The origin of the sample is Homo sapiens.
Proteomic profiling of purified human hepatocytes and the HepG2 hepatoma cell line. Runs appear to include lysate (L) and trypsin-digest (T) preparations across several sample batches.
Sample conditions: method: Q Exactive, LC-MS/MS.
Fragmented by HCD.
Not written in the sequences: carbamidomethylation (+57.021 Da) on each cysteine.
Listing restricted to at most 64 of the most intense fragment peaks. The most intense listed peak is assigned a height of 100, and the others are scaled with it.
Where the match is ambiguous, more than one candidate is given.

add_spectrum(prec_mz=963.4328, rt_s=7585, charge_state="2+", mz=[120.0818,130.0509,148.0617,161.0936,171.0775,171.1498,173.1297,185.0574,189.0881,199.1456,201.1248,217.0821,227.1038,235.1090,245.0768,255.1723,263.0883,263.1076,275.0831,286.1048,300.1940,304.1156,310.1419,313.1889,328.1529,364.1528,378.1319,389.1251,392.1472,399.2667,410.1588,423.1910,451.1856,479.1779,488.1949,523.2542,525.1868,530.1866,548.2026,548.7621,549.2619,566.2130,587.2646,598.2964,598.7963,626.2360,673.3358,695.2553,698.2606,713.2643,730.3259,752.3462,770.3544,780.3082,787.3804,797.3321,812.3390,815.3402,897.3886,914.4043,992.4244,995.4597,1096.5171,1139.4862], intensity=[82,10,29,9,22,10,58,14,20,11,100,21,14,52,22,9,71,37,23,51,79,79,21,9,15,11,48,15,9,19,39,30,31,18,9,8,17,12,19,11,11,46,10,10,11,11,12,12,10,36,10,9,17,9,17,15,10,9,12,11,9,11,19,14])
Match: TVVVNCNPETVSTDFDE
Match confidence: 99%
Modifications: only the fixed ones
Formula: C80H124N20O33S
Precursor error: +7.8 ppm
Share of listed intensity explained: 75%
Backbone bonds with an ion: 12 of 16
Protein: Carbamoyl-phosphate synthase [ammonia], mitochondrial (CPS1, P31327)
Organism: Homo sapiens
Observed mass: 1924.851 Da
Order taken from the database: T1-V2, N5-C6, P8-T10
Peak assignments: 120.0818 imm(F); 130.0509 y1-H2O; 148.0617 y1; 161.0936 internal ST-CO; 171.0775 internal ST-H2O; 171.1498 internal VV-CO; 173.1297 a2; 189.0881 internal ST; 199.1456 internal VV; 201.1248 b2; 217.0821 internal TD; 227.1038 internal PE; 245.0768 y2-H2O; 263.0883 y2; 275.0831 internal NC; 286.1048 internal STD-H2O; 300.1940 b3; 304.1156 internal STD; 310.1419 internal PET-H2O; 313.1889 internal VVN; 328.1529 internal PET; 364.1528 internal TDF; 378.1319 internal DFD; 389.1251 internal NCN; 392.1472 y3-H2O; 399.2667 b4; 410.1588 y3; 451.1856 internal STDF; 479.1779 internal TDFD; 488.1949 internal VNCN; 525.1868 y4; 626.2360 y5; 673.3358 b6; 695.2553 y6-H2O; 713.2643 y6; 770.3544 b7-NH3; 787.3804 b7; 812.3390 y7; 995.4597 b9-H2O; 1096.5171 b10-H2O; 1139.4862 y10